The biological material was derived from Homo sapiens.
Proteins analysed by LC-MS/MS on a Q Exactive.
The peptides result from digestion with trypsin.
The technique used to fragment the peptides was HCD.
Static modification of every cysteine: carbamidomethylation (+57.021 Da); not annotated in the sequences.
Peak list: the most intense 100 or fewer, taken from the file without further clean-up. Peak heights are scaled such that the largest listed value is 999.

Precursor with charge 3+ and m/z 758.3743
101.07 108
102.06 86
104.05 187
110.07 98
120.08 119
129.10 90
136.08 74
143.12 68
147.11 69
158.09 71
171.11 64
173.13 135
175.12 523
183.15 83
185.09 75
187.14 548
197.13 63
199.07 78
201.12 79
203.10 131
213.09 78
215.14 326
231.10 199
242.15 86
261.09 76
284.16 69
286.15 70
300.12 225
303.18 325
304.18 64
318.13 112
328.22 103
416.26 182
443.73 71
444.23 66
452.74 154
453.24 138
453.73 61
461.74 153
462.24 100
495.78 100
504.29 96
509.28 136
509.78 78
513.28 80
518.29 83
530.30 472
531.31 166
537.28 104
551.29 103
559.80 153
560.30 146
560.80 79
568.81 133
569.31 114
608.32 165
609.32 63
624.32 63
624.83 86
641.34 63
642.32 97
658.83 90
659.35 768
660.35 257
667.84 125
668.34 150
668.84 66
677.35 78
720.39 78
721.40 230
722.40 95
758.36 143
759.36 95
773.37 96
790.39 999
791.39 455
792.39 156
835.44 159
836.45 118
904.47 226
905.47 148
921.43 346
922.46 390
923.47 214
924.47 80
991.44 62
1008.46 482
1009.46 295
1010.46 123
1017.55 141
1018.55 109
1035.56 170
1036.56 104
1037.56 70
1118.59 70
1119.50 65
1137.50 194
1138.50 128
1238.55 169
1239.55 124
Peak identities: 175.12 y_1 +R; 303.18 y_2 +Q; 416.26 y_3 +L; 530.30 y_4 +N; 659.35 y_5 +E; 790.39 y_6 +M; 921.43 y_7 +M; 1008.46 y_8 +S; 1137.50 y_9 +E; 1238.55 y_10 +T; 215.14 b_2 +TL; 537.28 b_5 +QGH; 608.32 b_6 +A; 721.40 b_7 +L; 835.44 b_8 +N; 461.74 b_9^2 +S; 1035.56 b_10 +L; 518.29 b_10^2; 568.81 b_11^2 +T; 158.09 y_1-NH3; 286.15 y_2-NH3; 513.28 y_4-NH3; 641.34 y_5-H2O; 642.32 y_5-NH3; 773.37 y_6-NH3; 991.44 y_8-NH3; 197.13 b_2-H2O; 904.47 b_9-H2O; 452.74 b_9-H2O^2; 1017.55 b_10-H2O; 509.28 b_10-H2O^2; 1118.59 b_11-H2O; 559.80 b_11-H2O^2; 624.32 b_12-H2O^2; 667.84 b_13-H2O^2; 187.14 a_2; 173.13 int SL-CO; 201.12 int SL; 203.10 int TE-CO; 213.09 int TE-H2O; 231.10 int TE; 242.15 int LQ; 261.09 int ME; 300.12 int TES-H2O; 318.13 int TES; 101.07 imm. Q; 102.06 imm. E; 104.05 imm. M; 110.07 imm. H; 304.18 y_2 13C; 453.24 b_9-H2O^2 13C; 453.73 b_9-H2O^2 13C2; 462.24 b_9^2 13C; 509.78 b_10-H2O^2 13C; 531.31 y_4 13C; 560.30 b_11-H2O^2 13C; 560.80 b_11-H2O^2 13C2; 569.31 b_11^2 13C; 609.32 b_6 13C; 624.83 b_12-H2O^2 13C; 660.35 y_5 13C; 668.34 b_13-H2O^2 13C; 668.84 b_13-H2O^2 13C2; 722.40 b_7 13C; 791.39 y_6 13C; 792.39 y_6 13C2; 836.45 b_8 13C; 905.47 b_9-H2O 13C; 1009.46 y_8 13C; 1018.55 b_10-H2O 13C; 1036.56 b_10 13C; 1138.50 y_9 13C; 1239.55 y_10 13C
Interpretation: TLQGHALNSLTESMMENLQR, probability 0.99
Modifications: none
Elemental formula: C93H157N29O33S2
Monoisotopic mass: 2272.0940 Da
Precursor mass error: +3.1 ppm
Matched intensity: 83%
Bonds covered: 16 of 19
Measured neutral mass: 2272.101 Da
Stretches of unproven order: T1-L2, Q3-H5